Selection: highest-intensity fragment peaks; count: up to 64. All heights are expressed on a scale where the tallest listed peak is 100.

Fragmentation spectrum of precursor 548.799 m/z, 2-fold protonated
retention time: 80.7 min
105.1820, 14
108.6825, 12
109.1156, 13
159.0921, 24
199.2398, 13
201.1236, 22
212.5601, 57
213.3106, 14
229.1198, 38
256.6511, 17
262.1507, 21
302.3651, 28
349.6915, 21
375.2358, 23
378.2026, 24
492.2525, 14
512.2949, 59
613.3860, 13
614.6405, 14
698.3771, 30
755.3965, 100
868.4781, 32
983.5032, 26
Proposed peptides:
  LDLGWHLSR, confident, 99%
Monoisotopic mass: 1095.5825 Da | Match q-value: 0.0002 | Protein: Iron-sulfur clusters transporter ATM1, mitochondrial (ATM1, P40416) | Residues: 201-209 | Order taken from the database: S8-R9
Assigned peaks: 159.0921 = Imm-W, 201.1236 = a2, 229.1198 = b2, 256.6511 = y4 2+, 262.1507 = y2, 349.6915 = y5 2+, 375.2358 = y3, 378.2026 = y6 2+, 492.2525 = y8 2+, 512.2949 = y4, 698.3771 = y5, 755.3965 = y6, 868.4781 = y7, 983.5032 = y8

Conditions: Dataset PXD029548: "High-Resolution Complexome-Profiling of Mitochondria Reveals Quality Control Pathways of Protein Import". Source organism: Saccharomyces cerevisiae. Sample conditions: material: isolated mitochondria; extract: digitonin-solubilised protein complexes, blue native gel slice; fraction: gel slice 113. Digested with trypsin. The instrument was Orbitrap Exploris 480.